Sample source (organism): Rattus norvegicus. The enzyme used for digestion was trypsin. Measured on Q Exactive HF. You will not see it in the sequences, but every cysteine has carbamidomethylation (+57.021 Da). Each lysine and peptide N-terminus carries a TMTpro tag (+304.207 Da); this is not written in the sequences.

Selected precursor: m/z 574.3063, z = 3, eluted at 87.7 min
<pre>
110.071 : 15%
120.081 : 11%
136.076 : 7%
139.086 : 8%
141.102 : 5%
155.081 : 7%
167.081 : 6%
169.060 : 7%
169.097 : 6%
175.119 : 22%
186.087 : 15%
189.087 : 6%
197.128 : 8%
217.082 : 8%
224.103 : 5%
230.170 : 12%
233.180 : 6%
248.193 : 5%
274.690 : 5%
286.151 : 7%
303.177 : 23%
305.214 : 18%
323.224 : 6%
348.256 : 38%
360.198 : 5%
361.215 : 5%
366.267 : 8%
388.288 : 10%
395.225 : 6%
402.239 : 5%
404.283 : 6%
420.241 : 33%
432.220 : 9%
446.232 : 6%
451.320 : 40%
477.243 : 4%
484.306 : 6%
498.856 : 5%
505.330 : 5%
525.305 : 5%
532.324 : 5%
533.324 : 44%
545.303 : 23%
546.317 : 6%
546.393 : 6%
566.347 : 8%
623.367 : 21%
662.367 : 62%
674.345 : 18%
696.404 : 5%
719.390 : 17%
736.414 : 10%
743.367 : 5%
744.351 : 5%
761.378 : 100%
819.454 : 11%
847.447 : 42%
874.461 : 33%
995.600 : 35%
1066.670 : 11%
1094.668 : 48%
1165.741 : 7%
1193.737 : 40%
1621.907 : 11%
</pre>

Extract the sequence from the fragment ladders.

The precursor at m/z 574.3063 with charge 3+ has a neutral mass of 1719.897 Da.

The y series is read from the C-terminus and starts from water plus a proton (19.018):
y1 175.119: +156.101 = R
y2 303.177: +128.058 = Q
y3 432.220: +129.043 = E
y4 545.303: +113.083 = L/I
y5 674.345: +129.042 = E
y6 761.378: +87.033 = S
y7 874.461: +113.083 = L/I
Gap between the last y ion and the whole peptide (MH+): 846.44 = an unresolved gap

Series: b; read from: N-terminus; start: a proton (1.007):
b1 420.241: +419.234 = D with the terminal +304.21
b2 533.324: +113.083 = L/I
b3 662.367: +129.043 = E
b4 719.390: +57.023 = G
b5 847.447: +128.057 = Q

The peptide in the match is DLEGQLSELEQR, at 1719.896 Da by calculation. The steps do not tell L from I, so the letters chosen there are not shown by the ladders.

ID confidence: 0.99
Labelled peaks: 175.12 = y1 | 186.09 = int. GQ | 189.09 = int. SE-CO | 217.08 = int. SE | 286.15 = y2-NH3 | 303.18 = y2 | 305.21 = intact tag | 420.24 = b1 | 432.22 = y3 | 505.33 = a2 | 533.32 = b2 | 545.30 = y4 | 662.37 = b3 | 674.35 = y5 | 719.39 = b4 | 743.37 = y6-H2O | 744.35 = y6-NH3 | 761.38 = y6 | 819.45 = a5 | 847.45 = b5 | 874.46 = y7